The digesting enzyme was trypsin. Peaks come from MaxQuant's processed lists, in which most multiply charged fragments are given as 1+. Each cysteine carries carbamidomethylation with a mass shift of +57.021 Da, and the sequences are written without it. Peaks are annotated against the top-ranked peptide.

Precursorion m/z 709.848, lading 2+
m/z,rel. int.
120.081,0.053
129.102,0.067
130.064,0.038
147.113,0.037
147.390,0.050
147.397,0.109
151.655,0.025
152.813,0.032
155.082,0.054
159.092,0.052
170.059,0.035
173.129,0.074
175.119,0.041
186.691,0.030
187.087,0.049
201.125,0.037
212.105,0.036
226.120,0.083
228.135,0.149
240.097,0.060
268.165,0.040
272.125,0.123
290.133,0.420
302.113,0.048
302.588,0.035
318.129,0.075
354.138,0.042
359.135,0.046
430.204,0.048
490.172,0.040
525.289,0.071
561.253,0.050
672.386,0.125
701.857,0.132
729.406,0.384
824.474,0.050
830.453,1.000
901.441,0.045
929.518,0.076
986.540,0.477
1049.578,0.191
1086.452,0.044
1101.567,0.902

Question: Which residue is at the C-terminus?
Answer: Arginine, i.e. R.

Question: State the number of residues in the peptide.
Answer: 12 residues.

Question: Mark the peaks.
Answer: {"y1": 175.119, "y5": 672.386, "y6": 729.406, "y7": 830.453, "y8": 929.518, "y9": 986.540, "y10": 1101.567, "b2": 318.129, "b4": 490.172, "a2": 290.133, "int(GP)": 155.082, "int(VT-CO)": 173.129, "int(VT)": 201.125, "int(GPL)": 268.165, "int(DGV)": 272.125, "int(WD)": 302.113, "int(WDG)": 359.135, "imm(W)": 159.092}

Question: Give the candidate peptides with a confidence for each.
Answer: MWDGVTGPLTWR
Assignment confidence: very strong, 99%

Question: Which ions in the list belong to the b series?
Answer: b2 and b4.